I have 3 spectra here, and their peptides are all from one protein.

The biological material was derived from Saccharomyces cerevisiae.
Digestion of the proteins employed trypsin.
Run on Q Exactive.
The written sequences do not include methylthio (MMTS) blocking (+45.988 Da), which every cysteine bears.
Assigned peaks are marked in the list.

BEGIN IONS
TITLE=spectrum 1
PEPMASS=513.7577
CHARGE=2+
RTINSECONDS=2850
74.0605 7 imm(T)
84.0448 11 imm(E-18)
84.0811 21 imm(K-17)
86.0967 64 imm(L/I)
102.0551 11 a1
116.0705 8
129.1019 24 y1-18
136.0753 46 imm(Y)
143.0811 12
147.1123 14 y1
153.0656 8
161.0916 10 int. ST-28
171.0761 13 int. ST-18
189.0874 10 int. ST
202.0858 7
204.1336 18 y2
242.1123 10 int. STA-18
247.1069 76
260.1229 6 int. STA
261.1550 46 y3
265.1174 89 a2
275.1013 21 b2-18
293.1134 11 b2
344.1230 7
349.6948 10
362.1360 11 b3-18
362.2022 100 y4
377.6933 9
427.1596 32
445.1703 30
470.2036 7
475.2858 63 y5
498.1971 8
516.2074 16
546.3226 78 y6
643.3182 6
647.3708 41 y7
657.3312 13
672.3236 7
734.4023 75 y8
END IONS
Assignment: EYSTAITGGK
Reliability: 99%

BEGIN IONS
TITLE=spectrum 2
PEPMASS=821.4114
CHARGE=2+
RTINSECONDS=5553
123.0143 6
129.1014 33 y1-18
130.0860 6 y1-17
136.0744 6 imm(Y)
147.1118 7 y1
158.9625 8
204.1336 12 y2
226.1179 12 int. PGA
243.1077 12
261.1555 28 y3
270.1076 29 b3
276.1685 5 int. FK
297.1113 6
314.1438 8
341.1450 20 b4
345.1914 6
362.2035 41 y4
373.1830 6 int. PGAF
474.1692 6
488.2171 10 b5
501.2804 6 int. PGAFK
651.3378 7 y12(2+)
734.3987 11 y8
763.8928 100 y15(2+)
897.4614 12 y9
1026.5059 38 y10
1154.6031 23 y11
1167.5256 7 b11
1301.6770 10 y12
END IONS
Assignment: DPGAFKEYSTAITGGK
Reliability: 99%

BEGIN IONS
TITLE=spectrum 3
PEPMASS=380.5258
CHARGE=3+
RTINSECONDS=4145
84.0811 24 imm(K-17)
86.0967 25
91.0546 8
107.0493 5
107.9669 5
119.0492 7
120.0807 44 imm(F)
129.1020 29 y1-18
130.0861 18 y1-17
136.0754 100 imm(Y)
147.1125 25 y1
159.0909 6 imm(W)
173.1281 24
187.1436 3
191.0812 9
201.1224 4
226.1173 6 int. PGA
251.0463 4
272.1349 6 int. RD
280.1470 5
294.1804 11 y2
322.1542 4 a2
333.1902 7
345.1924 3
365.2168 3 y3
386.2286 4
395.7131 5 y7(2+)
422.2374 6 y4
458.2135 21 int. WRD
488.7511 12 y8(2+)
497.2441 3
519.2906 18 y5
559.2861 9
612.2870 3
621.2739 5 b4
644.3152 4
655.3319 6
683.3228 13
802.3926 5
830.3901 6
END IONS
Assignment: YWRDPGAFK
Reliability: 99%

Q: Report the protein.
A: Dicarboxylic amino acid permease (DIP5, P53388).

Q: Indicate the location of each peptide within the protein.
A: YWRDPGAFK (262-270), DPGAFKEYSTAITGGK (265-280), EYSTAITGGK (271-280).

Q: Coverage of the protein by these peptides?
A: Out of 608 residues, 19; that is 3%.